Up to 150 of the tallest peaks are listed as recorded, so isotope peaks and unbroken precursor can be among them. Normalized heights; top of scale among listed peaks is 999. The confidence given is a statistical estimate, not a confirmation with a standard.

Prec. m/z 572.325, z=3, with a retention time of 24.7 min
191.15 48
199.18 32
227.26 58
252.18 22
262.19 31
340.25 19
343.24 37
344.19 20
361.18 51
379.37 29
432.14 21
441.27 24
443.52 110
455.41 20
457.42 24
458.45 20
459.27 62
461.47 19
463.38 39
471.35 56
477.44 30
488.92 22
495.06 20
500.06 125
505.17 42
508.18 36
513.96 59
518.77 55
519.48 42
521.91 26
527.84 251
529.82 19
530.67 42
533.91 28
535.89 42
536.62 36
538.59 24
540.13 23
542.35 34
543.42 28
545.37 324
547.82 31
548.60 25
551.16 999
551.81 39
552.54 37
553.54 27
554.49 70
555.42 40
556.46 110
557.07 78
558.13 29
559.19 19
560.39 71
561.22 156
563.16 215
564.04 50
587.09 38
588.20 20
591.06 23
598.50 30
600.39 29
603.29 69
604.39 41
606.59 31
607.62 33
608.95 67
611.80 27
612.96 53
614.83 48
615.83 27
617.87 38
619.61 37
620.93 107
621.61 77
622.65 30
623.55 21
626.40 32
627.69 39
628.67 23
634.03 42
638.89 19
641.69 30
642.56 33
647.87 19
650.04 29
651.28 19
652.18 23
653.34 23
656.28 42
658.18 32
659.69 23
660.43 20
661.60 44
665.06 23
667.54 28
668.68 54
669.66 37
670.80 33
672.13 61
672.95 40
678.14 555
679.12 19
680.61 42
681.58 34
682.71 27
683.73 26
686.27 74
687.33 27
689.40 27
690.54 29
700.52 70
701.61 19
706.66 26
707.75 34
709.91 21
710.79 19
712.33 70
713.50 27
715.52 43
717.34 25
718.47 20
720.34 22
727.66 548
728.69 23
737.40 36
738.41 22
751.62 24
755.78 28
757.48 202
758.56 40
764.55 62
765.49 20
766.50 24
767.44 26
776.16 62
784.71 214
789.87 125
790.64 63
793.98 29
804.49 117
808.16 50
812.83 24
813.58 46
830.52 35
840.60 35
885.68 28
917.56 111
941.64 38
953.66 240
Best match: M(ox)NVNEIIKGPILTEK (0.99)
Elemental formula: C75H131N19O24S
Calculated mass: 1713.9335 Da
Share of listed intensity explained: 23%
Source protein: Large ribosomal subunit protein uL23 (rplW, Q4AAE2)
Organism: Mesomycoplasma hyopneumoniae
Peak assignments: [(757.48, "y7"), (443.52, "y8^2"), (500.06, "y9^2"), (556.46, "y10^2"), (620.93, "y11^2"), (678.14, "y12^2"), (727.66, "y13^2"), (784.71, "y14^2"), (262.19, "b2"), (361.18, "b3"), (717.34, "b6"), (830.52, "b7"), (758.56, "y7 iso1")]

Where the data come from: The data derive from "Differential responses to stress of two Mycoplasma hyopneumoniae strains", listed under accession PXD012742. The study's record names Mesomycoplasma hyopneumoniae J and Mesomycoplasma hyopneumoniae 7448. Experimental condition: strain: 7448; treatment: control (no stress). Proteolysis: trypsin. Acquisition details: instrument LTQ Orbitrap Elite, fragmentation CID. Fragment tolerance: 0.5 m/z.